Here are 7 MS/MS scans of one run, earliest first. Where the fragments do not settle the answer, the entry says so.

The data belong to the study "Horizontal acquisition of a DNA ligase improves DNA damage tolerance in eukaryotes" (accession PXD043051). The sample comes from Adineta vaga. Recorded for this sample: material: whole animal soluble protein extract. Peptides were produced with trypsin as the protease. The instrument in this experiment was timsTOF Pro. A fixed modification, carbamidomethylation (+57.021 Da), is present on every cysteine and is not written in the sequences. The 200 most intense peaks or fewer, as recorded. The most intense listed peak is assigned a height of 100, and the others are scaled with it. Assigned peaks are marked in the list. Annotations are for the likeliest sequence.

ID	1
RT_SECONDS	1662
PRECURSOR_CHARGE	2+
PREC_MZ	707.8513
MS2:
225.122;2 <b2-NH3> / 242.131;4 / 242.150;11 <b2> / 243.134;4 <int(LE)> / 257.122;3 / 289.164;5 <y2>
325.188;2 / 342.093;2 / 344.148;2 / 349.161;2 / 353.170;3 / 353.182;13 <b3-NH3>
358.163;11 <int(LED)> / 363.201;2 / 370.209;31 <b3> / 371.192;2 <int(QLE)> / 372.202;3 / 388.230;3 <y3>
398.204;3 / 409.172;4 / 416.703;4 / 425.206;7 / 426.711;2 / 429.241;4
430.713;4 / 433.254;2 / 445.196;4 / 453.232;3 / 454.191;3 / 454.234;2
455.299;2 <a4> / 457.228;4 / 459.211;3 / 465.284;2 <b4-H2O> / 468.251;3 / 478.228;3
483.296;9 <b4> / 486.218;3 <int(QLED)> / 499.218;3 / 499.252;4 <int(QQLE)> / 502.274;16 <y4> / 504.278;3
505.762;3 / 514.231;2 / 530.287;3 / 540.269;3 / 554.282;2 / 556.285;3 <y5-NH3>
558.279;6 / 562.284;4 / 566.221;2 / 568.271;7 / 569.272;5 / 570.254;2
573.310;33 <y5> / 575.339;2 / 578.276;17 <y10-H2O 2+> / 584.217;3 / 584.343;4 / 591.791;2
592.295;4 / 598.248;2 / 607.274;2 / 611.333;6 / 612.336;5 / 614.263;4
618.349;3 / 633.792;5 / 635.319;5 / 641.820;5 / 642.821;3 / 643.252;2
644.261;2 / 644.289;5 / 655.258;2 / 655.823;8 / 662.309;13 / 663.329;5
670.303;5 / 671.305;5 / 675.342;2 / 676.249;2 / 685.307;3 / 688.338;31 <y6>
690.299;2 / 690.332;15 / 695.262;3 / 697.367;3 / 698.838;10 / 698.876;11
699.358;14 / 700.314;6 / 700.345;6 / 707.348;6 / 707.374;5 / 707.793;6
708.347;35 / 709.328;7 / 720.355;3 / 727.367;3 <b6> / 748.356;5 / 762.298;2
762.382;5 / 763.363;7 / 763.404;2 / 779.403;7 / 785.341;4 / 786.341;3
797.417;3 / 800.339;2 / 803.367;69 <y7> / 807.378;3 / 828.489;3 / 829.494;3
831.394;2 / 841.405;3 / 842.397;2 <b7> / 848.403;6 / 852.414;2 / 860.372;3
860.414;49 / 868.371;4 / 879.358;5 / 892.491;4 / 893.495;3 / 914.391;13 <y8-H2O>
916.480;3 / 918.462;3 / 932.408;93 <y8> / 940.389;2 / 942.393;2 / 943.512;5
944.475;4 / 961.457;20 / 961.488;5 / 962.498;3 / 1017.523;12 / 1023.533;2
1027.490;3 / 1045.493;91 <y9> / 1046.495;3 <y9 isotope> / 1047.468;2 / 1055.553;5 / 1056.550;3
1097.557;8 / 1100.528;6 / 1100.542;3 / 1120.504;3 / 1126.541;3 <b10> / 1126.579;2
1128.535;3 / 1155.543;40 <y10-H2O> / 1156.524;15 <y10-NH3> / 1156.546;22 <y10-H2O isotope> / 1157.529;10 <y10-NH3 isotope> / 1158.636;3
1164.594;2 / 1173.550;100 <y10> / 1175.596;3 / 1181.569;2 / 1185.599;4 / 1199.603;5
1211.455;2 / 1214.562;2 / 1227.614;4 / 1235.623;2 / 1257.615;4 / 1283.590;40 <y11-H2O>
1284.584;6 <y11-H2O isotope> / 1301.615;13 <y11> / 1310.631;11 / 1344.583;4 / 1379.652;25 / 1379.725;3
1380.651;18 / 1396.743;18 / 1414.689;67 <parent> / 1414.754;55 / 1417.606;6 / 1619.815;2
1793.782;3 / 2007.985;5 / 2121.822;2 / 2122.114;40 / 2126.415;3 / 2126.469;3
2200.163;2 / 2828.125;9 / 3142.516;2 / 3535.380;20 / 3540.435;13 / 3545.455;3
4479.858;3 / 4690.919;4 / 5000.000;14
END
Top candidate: LQQLEDDANVNR
Assignment confidence: 0.99
Calculated monoisotopic mass: 1413.6848 Da
Bonds covered: 10 of 11
Precursor neutral mass: 1413.688 Da

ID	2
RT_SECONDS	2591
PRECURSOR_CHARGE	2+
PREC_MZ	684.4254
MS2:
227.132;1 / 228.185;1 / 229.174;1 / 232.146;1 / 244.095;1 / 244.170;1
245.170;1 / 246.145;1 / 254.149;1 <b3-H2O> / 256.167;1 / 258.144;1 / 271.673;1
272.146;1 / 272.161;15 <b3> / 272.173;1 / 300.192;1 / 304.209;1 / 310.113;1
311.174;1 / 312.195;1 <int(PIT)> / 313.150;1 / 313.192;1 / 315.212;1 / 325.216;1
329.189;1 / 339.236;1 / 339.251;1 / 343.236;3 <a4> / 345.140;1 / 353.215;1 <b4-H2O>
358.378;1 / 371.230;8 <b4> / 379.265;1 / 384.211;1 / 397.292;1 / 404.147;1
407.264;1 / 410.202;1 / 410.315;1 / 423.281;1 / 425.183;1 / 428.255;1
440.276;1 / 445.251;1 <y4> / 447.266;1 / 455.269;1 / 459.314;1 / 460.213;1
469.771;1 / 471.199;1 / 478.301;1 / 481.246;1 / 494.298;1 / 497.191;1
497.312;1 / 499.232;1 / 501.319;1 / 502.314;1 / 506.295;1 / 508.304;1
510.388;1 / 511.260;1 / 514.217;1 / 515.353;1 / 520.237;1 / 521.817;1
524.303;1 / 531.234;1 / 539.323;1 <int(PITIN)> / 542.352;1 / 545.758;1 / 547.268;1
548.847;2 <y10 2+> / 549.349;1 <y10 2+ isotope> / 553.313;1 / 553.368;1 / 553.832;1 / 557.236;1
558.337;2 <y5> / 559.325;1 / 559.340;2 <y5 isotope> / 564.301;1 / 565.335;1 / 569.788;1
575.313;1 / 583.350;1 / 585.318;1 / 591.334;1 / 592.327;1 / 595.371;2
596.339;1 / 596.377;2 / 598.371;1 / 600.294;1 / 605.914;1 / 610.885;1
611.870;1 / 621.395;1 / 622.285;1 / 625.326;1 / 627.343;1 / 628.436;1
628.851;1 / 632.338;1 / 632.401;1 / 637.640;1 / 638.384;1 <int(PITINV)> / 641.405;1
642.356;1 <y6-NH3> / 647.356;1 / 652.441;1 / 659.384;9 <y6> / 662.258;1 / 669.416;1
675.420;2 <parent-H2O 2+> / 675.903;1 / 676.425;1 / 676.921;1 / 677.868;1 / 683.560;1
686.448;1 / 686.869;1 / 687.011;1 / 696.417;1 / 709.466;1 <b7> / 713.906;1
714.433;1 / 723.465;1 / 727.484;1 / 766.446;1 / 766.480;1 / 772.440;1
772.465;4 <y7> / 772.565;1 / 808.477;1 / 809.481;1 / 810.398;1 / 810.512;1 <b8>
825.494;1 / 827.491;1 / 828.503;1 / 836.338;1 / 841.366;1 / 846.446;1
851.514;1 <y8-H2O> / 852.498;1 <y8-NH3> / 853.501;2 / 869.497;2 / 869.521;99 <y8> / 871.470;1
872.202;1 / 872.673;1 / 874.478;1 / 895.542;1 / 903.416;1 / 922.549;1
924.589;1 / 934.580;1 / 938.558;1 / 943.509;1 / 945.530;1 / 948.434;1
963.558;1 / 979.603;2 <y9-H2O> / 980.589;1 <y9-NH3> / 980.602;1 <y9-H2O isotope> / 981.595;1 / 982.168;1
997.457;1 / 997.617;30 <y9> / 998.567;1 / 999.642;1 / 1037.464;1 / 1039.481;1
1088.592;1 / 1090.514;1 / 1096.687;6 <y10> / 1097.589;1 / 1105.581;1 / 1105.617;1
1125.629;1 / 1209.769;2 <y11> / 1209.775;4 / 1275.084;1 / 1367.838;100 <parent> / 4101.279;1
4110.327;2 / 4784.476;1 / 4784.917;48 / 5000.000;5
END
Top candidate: SALVKPITINVGR
Assignment confidence: 0.99
Calculated monoisotopic mass: 1366.8296 Da
Bonds covered: 8 of 12
Precursor neutral mass: 1366.836 Da

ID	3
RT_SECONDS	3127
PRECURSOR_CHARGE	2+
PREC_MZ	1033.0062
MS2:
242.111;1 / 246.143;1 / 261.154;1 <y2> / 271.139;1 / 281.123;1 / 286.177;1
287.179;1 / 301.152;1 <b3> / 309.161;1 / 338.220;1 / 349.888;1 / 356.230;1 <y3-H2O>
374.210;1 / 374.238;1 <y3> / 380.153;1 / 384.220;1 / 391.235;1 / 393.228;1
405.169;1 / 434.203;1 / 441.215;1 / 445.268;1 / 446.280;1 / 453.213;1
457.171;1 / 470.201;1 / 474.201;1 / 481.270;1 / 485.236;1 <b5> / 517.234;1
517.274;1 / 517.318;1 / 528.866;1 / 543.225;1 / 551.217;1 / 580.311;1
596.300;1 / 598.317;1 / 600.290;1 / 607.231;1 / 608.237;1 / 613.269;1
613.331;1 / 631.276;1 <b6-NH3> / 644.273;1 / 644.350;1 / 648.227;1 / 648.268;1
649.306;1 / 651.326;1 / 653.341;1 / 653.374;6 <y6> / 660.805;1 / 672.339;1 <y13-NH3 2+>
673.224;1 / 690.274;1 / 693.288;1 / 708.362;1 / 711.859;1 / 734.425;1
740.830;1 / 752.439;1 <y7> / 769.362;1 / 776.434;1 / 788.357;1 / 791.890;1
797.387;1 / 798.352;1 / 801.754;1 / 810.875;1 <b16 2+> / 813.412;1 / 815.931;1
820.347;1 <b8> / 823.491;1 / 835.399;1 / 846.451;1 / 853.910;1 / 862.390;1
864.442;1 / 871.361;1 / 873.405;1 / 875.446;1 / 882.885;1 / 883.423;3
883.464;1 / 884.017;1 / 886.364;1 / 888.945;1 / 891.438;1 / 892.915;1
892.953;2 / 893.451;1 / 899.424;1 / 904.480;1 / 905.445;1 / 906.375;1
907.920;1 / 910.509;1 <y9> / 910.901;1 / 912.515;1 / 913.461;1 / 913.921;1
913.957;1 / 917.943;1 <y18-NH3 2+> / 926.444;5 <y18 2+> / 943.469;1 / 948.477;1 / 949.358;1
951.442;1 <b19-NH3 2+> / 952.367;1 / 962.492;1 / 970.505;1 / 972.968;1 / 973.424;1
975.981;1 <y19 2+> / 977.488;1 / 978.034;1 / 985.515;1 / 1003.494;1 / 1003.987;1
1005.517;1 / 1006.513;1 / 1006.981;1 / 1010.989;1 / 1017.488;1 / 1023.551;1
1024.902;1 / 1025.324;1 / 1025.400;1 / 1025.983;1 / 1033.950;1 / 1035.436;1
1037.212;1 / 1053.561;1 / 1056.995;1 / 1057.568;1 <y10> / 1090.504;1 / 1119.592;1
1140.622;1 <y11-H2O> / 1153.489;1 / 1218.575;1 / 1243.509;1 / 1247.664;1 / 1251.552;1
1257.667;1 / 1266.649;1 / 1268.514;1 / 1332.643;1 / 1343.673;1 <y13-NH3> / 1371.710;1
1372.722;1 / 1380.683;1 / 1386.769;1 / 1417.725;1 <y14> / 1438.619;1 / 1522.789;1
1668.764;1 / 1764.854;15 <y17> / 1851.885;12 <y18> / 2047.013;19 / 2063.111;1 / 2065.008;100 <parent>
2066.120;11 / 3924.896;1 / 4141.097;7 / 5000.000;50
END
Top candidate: NVSPSYGDSTFSAVHAALNK
Assignment confidence: 0.60
Precursor neutral mass: 2063.998 Da

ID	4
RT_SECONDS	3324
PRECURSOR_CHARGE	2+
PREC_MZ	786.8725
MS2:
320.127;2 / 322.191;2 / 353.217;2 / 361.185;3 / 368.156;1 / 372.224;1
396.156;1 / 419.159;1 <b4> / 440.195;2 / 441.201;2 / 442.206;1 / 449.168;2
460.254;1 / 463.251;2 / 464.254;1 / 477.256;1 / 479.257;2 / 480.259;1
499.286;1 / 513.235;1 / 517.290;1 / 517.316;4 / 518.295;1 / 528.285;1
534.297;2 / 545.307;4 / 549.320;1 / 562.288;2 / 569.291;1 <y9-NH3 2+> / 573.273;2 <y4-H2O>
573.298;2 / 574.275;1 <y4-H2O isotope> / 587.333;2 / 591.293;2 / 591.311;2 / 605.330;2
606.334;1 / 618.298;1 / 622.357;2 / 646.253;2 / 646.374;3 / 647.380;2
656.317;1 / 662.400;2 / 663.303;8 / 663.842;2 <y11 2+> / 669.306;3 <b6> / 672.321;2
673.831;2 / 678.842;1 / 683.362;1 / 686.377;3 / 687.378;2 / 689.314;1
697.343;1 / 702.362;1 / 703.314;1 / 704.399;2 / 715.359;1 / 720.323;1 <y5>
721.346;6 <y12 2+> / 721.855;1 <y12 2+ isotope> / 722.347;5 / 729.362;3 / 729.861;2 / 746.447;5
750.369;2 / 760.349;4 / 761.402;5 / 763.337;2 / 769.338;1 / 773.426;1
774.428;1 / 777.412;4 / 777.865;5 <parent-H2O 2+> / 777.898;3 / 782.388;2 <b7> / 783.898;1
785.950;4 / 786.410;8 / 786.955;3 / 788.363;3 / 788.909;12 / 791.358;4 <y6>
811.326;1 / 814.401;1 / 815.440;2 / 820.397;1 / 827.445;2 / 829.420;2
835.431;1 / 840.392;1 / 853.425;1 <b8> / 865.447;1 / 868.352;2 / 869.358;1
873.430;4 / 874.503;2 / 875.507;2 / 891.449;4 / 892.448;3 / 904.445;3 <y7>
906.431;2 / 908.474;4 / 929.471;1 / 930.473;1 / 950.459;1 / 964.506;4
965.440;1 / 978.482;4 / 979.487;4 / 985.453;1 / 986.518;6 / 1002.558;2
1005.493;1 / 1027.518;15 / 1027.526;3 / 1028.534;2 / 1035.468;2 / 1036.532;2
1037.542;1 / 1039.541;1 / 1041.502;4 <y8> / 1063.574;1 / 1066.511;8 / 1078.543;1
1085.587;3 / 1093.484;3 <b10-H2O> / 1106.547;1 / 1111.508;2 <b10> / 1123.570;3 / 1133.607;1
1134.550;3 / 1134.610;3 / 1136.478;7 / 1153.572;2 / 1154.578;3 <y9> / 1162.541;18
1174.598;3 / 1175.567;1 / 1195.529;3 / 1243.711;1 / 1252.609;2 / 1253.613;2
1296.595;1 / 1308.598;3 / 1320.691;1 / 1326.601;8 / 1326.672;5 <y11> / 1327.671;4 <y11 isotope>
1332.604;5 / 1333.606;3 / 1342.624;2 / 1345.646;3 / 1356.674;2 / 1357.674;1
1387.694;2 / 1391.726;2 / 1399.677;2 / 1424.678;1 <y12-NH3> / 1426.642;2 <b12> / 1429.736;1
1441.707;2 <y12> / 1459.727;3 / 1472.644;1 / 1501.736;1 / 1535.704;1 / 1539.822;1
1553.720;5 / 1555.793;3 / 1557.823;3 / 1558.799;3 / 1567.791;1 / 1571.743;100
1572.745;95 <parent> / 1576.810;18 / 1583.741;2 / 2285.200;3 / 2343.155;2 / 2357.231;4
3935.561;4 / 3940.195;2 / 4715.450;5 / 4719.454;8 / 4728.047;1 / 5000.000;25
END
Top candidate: MDATIHLAEEWEK
Assignment confidence: 0.45
Not ruled out: MDATLHLAEEWEK, 0.45
The I/L forms fit the peaks equally well.
Precursor neutral mass: 1571.730 Da

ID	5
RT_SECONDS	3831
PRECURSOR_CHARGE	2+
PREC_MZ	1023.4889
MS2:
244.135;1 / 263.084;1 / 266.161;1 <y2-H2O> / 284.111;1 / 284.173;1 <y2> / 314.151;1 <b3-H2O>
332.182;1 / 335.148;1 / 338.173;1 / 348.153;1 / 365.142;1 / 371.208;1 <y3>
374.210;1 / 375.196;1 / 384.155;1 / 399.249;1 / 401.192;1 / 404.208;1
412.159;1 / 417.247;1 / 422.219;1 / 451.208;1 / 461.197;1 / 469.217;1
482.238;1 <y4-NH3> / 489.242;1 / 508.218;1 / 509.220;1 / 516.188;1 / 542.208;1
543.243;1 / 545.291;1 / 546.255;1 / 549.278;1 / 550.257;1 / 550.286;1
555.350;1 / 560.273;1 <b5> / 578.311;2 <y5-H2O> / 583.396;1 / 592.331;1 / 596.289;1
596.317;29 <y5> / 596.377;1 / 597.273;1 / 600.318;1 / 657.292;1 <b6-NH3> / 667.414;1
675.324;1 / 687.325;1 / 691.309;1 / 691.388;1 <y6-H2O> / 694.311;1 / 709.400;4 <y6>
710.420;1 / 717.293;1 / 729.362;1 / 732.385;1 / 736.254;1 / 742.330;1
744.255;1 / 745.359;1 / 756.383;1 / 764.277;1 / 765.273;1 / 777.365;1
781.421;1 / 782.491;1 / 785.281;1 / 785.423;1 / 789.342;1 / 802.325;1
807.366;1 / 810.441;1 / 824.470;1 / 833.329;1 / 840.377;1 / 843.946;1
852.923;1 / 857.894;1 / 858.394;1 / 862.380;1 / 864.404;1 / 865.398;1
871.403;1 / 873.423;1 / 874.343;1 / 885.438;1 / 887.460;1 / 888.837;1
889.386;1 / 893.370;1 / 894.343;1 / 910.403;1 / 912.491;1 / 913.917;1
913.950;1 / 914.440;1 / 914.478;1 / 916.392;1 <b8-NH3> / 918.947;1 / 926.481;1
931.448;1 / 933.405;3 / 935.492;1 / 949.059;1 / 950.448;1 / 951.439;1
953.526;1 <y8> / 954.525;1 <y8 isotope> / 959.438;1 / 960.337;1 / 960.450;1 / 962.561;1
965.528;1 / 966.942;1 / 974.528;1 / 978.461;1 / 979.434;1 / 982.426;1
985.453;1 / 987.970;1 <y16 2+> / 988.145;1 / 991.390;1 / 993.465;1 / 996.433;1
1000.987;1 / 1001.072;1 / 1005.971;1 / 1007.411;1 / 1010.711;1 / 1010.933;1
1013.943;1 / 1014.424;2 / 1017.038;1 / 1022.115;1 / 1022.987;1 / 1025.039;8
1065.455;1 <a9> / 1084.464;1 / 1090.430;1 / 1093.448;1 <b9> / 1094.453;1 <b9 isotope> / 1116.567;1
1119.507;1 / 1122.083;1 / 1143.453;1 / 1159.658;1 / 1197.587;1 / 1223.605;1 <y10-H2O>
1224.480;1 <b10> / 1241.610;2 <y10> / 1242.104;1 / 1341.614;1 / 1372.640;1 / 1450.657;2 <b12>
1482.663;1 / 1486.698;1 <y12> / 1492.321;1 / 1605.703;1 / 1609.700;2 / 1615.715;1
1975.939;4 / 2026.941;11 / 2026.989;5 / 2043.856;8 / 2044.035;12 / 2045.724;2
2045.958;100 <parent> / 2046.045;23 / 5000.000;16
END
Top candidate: APYLDNMQCMLIPQSHK
Assignment confidence: 0.90
Calculated monoisotopic mass: 2044.9533 Da
Bonds covered: 9 of 16
Precursor neutral mass: 2044.963 Da

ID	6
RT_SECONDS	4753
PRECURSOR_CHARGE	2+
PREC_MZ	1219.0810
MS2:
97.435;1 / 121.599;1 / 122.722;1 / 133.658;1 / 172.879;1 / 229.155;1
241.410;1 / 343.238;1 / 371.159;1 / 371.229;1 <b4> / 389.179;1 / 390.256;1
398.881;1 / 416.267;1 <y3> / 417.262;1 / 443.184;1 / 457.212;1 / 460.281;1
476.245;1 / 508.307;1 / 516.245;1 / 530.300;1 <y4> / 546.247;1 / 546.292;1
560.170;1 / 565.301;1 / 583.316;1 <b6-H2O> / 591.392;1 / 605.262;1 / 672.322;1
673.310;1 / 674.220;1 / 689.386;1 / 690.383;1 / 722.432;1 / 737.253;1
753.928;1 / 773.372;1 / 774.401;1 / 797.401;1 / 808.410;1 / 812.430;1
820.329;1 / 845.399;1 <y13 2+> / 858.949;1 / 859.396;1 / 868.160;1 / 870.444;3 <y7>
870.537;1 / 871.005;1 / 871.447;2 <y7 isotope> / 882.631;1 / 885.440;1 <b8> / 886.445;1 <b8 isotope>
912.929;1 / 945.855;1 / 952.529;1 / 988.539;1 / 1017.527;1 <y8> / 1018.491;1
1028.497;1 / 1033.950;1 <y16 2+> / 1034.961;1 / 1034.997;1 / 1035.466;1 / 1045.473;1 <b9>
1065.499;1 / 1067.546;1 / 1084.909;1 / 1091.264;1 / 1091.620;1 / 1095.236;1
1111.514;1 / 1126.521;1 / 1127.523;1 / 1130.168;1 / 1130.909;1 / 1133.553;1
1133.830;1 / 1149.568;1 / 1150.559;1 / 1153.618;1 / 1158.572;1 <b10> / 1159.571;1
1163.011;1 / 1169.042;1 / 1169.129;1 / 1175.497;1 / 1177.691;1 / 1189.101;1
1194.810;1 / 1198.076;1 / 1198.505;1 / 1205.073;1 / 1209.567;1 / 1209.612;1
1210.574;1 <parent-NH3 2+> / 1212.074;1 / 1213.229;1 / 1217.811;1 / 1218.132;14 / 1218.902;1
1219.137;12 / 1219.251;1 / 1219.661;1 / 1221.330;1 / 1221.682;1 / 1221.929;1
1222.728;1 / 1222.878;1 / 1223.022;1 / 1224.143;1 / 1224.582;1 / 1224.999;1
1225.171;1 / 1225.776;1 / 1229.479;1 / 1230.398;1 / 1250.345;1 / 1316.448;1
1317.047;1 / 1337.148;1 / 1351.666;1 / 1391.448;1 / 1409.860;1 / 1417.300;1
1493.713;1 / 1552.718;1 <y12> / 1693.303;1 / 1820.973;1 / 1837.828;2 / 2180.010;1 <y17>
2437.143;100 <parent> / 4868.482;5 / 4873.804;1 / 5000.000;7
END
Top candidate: SVALTEFHCLMMFPNENQIR
Assignment confidence: 0.90
Calculated monoisotopic mass: 2436.1388 Da
Bonds covered: 10 of 19
Precursor neutral mass: 2436.147 Da

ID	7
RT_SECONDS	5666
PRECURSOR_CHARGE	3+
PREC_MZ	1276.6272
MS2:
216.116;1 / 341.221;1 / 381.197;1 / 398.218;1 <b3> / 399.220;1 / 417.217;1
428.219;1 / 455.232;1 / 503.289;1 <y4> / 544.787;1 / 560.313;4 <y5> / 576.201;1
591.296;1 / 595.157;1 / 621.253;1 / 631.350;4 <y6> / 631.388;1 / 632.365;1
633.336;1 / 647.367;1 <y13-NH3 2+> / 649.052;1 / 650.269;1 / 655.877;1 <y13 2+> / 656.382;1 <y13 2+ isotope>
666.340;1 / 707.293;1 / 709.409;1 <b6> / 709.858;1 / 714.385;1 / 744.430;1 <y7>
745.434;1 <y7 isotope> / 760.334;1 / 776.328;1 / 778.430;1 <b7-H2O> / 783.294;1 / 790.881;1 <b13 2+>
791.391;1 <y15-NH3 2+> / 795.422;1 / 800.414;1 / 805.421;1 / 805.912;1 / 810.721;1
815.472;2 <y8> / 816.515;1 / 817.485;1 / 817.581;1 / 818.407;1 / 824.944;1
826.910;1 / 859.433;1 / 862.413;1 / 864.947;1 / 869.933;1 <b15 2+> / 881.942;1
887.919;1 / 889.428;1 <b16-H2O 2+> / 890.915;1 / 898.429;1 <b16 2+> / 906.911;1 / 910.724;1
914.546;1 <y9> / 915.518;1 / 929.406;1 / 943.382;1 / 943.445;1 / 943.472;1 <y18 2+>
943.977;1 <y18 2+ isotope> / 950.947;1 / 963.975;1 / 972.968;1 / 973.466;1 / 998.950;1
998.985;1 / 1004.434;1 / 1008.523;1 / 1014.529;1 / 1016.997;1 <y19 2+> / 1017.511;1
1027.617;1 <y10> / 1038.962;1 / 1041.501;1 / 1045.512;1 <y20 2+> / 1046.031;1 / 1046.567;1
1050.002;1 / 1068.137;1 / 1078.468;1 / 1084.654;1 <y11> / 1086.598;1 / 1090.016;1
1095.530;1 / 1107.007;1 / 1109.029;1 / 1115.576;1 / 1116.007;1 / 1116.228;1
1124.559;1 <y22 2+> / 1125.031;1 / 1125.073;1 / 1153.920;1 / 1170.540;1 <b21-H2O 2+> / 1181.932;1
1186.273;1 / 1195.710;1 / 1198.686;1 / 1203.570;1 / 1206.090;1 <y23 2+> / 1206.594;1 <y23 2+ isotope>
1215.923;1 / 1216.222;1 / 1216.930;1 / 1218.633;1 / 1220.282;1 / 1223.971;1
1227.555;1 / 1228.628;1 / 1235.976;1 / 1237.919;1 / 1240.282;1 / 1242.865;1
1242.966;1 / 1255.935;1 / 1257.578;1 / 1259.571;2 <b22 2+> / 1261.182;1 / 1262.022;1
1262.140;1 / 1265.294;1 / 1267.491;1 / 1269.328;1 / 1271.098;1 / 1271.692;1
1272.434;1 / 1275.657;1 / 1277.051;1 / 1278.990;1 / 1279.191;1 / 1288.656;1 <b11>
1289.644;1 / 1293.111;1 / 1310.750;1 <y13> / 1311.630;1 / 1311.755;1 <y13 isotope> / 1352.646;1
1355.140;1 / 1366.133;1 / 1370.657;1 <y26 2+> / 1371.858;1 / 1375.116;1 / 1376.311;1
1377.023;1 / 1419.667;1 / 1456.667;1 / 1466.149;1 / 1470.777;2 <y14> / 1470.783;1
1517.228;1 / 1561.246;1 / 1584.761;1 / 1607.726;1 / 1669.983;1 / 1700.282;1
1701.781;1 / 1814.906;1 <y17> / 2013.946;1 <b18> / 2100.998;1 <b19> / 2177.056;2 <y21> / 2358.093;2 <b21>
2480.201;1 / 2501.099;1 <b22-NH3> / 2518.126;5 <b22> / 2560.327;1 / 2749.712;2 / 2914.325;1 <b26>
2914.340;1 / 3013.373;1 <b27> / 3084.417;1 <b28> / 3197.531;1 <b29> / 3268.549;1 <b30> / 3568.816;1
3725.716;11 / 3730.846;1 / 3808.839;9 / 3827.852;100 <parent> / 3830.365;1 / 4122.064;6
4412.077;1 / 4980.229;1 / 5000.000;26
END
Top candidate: FHLTPLSYESLEYASGFASEQCPEGIVAIAGNTLR
Assignment confidence: 0.90
Calculated monoisotopic mass: 3826.8512 Da
Bonds covered: 22 of 34
Precursor neutral mass: 3826.860 Da